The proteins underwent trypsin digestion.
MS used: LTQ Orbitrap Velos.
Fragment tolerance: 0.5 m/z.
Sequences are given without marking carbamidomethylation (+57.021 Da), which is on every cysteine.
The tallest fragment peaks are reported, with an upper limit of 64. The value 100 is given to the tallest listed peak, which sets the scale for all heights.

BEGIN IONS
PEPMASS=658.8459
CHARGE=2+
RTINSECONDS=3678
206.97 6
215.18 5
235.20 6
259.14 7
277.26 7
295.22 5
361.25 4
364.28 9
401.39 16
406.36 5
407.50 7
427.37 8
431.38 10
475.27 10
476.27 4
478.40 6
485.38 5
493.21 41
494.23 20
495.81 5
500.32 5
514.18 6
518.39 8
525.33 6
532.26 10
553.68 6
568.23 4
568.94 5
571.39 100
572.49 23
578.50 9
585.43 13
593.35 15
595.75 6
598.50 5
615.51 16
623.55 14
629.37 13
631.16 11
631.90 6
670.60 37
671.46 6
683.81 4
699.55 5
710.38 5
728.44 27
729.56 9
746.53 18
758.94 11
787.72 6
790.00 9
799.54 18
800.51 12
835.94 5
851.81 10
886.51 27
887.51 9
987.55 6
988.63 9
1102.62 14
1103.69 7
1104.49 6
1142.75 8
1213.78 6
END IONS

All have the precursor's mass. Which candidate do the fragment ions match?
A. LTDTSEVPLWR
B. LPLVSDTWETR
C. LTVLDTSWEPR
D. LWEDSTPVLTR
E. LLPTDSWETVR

Chosen: A (LTDTSEVPLWR).

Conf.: very high
Peak assignments: y2 361.25, y4 571.39, y5 670.60, y6 799.54, y7 886.51, y8 987.55, y9 1102.62, b2 215.18, b4 431.38, b5 518.39, b7 746.53, b10 1142.75, b5-H2O 500.32, b6-H2O 629.37, b7-H2O 728.44, y4 iso1 572.49, y5 iso1 671.46, b7-H2O iso1 729.56, y7 iso1 887.51, y9 iso1 1103.69